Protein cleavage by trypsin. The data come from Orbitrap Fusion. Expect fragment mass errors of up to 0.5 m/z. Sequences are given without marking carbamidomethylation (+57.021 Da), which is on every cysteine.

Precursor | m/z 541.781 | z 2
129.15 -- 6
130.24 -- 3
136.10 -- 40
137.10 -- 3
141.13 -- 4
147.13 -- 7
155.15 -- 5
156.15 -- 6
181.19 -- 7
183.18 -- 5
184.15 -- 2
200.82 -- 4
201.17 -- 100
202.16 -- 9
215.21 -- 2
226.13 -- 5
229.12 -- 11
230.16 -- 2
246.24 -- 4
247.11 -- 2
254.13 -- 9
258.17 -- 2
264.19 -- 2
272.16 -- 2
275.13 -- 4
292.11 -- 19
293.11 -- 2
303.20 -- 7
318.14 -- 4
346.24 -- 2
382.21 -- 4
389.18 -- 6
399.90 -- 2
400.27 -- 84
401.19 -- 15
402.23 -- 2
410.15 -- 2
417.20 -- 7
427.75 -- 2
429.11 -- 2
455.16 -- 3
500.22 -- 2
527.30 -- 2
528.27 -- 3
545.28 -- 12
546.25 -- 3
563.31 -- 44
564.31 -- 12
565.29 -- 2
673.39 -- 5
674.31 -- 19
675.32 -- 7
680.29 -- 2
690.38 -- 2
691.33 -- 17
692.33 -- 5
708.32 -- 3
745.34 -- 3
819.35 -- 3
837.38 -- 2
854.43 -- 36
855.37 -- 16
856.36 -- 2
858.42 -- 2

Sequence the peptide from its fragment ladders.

For precursor m/z 541.781 and charge 2+: neutral mass 1081.547 Da.

y series, read from the C-terminus, beginning at water plus a proton (19.018):
y1 147.13: +128.11 = K/Q
y2 246.24: +99.11 = V
y3 303.20: +56.96 = G
y4 400.27: +97.07 = P
y5 563.31: +163.04 = Y
y6 691.33: +128.02 = K/Q
y7 854.43: +163.10 = Y
Interval from the last y ion to the full peptide (MH+): 228.12 = a mass that would fit D + L/I, or E + V, or M + P, or N + N

Combined: [gap 228.12]Y(K/Q)YPGV(K/Q). These steps give only the mass of each gap.

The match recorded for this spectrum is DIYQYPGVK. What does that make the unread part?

Gap 228.12 -> DI (228.111)
Peptide mass: 1081.544 Da (calculated).

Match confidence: 99%
Annotation: [(129.15, "y1-18"), (136.10, "immonium Y"), (147.13, "y1"), (201.17, "a2"), (229.12, "b2"), (246.24, "y2"), (303.20, "y3"), (382.21, "y4-18"), (400.27, "y4"), (401.19, "y4 iso1"), (545.28, "y5-18"), (563.31, "y5"), (564.31, "y5 iso1"), (673.39, "y6-18"), (674.31, "y6-17"), (675.32, "y6-17 iso1"), (691.33, "y6"), (692.33, "y6 iso1"), (819.35, "b7-18"), (854.43, "y7"), (855.37, "y7 iso1")]